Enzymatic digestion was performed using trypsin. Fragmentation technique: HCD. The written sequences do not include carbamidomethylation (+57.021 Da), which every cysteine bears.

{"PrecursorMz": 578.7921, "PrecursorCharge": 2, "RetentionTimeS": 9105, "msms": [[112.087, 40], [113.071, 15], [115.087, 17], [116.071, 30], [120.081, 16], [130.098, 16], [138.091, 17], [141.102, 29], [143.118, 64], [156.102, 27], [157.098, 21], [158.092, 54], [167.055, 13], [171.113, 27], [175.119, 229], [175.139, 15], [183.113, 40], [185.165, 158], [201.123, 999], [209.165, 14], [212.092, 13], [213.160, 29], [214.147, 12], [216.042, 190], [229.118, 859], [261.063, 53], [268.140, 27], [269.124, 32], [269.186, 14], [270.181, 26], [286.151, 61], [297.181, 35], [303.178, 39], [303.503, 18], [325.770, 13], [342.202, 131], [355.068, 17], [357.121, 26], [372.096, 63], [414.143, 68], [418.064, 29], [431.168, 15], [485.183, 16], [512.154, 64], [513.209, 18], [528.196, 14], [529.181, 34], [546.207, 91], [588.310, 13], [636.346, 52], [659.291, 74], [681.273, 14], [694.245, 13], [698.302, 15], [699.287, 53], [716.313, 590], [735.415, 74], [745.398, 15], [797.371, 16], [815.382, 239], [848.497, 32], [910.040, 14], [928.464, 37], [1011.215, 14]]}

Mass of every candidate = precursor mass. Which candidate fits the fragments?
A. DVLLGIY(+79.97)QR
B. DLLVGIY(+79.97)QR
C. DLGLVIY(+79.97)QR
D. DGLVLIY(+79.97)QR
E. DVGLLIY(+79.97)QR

Option B. Count the b and y ions that match: 5 for A, 9 for B, 6 for C, 4 for D and 4 for E.

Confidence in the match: confident
Identified fragments:
* 112.087 = imm(R-17)
* 143.118 = int(GI-28)
* 157.098 = int(VG)
* 158.092 = y1-17
* 171.113 = int(GI)
* 175.119 = y1
* 185.165 = int(LV-28)
* 201.123 = a2
* 213.160 = int(LV)
* 216.042 = imm(Y(ph))
* 229.118 = b2
* 270.181 = int(LVG)
* 286.151 = y2-17
* 303.178 = y2
* 342.202 = b3
* 357.121 = int(IY(+79.97))
* 372.096 = int(Y(+79.97)Q)
* 414.143 = int(GIY(+79.97))
* 485.183 = int(IY(+79.97)Q)
* 513.209 = int(VGIY(+79.97))
* 528.196 = y3-18
* 529.181 = y3-17
* 546.207 = y3
* 659.291 = y4
* 699.287 = y5-17
* 716.313 = y5
* 815.382 = y6
* 928.464 = y7